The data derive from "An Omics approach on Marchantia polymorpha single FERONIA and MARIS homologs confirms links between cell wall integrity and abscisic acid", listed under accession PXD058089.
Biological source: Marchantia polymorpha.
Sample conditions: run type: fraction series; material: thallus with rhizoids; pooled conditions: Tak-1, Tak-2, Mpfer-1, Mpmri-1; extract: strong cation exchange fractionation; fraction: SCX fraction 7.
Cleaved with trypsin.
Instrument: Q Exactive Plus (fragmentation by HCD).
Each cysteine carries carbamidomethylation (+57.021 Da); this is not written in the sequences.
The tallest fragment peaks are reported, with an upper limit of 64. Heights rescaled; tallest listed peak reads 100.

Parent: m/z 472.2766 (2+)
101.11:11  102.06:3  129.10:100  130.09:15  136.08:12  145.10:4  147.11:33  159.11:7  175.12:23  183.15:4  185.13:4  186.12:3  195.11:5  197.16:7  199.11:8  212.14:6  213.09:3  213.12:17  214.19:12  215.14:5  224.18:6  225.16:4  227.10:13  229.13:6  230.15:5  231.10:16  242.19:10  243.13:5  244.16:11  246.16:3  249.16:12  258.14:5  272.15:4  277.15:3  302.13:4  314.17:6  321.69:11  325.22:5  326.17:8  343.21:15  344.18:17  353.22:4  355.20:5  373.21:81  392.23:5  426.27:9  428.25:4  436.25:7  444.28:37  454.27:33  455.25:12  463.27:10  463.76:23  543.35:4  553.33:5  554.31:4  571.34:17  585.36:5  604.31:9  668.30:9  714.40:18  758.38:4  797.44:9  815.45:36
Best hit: KTELVPEK - very strong, 99%
Modified residues: none
Chemical formula: C42H74N10O14
Monoisotopic mass: 942.5386 Da
Mass error: +0.1 ppm
Intensity explained: 66%
Cleavages seen: 5 of 7
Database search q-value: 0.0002
From protein: Uncharacterized protein (AXG93_3524s1170, A0A176WU26)
Location: 946-953
Species: Marchantia polymorpha
Neutral mass: 942.539 Da
Order taken from the database: L4-V5, P6-E7
Fragment ions: 101.11 [a1] | 102.06 [immonium E] | 129.10 [y1-H2O] | 130.09 [y1-NH3] | 147.11 [y1] | 199.11 [internal PE-CO] | 212.14 [b2-H2O] | 213.09 [internal TE-H2O] | 213.12 [b2-NH3] | 215.14 [internal EL-CO] | 227.10 [internal PE] | 230.15 [b2] | 231.10 [internal TE] | 243.13 [internal EL] | 258.14 [y2-H2O] | 326.17 [internal VPE] | 344.18 [internal TEL] | 355.20 [y3-H2O] | 373.21 [y3] | 454.27 [b4-H2O] | 455.25 [b4-NH3] | 463.27 [precursor-H2O^2] | 463.76 [precursor-NH3^2] | 543.35 [a5] | 553.33 [b5-H2O] | 554.31 [b5-NH3] | 571.34 [b5] | 585.36 [y5] | 714.40 [y6] | 797.44 [b7] | 815.45 [y7]